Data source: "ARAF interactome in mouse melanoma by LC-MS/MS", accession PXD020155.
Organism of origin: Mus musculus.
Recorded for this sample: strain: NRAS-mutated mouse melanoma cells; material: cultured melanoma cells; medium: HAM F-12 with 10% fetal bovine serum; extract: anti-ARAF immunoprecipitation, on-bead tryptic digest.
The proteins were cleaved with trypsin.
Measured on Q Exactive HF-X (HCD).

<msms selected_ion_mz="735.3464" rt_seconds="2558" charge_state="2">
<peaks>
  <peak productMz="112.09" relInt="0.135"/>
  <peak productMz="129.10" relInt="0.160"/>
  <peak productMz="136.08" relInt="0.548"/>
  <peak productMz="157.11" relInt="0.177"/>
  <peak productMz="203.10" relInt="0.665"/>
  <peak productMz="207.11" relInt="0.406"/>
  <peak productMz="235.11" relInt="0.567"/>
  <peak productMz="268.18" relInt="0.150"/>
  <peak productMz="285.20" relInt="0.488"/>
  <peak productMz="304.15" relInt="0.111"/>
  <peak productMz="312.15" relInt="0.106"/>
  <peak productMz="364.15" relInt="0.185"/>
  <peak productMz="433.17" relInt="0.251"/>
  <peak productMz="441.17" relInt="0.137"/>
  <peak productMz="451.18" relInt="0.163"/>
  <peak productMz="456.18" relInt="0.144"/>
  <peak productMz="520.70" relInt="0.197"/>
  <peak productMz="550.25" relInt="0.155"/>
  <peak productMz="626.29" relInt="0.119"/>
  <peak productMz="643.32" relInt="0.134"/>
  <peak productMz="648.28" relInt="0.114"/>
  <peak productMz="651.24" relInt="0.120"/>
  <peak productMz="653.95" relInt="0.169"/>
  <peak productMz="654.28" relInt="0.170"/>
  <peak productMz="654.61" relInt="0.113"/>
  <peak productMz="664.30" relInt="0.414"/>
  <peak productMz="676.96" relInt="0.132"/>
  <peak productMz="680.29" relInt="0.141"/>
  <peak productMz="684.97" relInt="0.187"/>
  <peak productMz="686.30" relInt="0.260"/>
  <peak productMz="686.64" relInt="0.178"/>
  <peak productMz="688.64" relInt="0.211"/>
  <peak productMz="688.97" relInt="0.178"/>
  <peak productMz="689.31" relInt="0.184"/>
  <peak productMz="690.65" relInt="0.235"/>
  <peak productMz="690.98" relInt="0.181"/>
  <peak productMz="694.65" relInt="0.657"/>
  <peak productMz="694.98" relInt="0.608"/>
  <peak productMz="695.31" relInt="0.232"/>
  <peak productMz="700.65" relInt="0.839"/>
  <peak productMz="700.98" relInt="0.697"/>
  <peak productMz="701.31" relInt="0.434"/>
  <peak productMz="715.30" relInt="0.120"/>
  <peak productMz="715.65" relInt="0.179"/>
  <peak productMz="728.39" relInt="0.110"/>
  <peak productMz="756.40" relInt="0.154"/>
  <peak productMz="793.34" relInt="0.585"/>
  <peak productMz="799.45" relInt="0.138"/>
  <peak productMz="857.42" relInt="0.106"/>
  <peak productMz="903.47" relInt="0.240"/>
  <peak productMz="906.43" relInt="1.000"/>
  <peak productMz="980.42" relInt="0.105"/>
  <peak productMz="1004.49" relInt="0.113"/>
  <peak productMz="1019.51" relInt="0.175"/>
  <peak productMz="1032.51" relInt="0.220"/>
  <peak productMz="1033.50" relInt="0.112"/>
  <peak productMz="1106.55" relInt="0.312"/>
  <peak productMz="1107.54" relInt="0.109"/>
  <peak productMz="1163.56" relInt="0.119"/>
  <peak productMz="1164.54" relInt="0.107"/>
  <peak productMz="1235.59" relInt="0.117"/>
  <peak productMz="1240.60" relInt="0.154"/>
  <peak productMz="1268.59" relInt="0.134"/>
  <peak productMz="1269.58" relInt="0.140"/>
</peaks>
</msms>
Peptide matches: {"YAESILENGSSSGR": 0.99}
Precursor mass error: -0.8 ppm
Bond coverage: 7 of 13
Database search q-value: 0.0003
Observed mass: 1468.678 Da
Assignments: 906.43 = y9+ | 793.34 = y8+ | 235.11 = b2+ | 136.08 = Y immonium | 664.30 = y7+ | 207.11 = a2+ | 1106.55 = y11+ | 433.17 = b4-H2O+ | 364.15 = b3+ | 157.11 = y1-H2O+ | 1019.51 = y10+ | 451.18 = b4+ | 550.25 = y6+ | 112.09 = R-NH3 immonium | 1235.59 = y12+